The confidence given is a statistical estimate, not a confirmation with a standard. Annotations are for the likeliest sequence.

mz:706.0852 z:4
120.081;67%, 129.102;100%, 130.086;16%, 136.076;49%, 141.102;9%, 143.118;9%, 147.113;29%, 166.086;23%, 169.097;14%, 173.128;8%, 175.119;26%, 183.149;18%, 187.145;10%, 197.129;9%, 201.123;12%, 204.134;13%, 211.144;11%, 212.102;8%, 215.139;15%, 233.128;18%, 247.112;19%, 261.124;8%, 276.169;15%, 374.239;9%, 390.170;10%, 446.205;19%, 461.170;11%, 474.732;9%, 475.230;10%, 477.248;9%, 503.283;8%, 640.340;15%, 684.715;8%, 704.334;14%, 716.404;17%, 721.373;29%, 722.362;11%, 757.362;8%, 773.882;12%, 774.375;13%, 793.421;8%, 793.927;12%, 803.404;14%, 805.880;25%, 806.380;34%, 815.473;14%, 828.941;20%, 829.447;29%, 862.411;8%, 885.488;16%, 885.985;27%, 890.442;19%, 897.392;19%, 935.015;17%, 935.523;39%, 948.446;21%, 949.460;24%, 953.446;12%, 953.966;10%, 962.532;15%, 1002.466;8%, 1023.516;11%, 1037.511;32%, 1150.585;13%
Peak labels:
147.113,y(1) +K
204.134,y(2) +G
374.239,y(4) +GL
503.283,y(5) +E
640.340,y(6) +H
803.404,y(7) +Y
890.442,y(8) +S
1037.511,y(9) +F
1150.585,y(10) +I
757.362,y(13)²⁺ +SM(ox)E
805.880,y(14)²⁺ +P
1002.466,y(17)²⁺ +YTE
276.169,b(2) +FK
721.373,b(6)
129.102,y(1)-H2O
130.086,y(1)-NH3
773.882,y(14)-CH4SO²⁺
704.334,b(6)-NH3
390.170,M(ox)EI internal
446.205,PAYN internal
461.170,EPSM(ox) internal
120.081,immonium F
136.076,immonium Y
806.380,y(14)²⁺ 13C
Match: FKPAYNPYTEPSM(ox)EIFSYHEGLGK, 99%
Mods: oxidation on M13; Calculated mass: 2820.3105 Da; Precursor error: +0.4 ppm; Backbone bonds with an ion: 14 of 23; Protein's organism: Arabidopsis thaliana; Precursor neutral mass: 2820.312 Da; Order taken from the database: F1-K2, P3-N6, Y8-E10, S12-E14, G21-L22

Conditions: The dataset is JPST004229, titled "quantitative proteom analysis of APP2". Origin (species): Arabidopsis thaliana. Proteolysis: trypsin. Instrument: Orbitrap Exploris 480; fragmentation: HCD.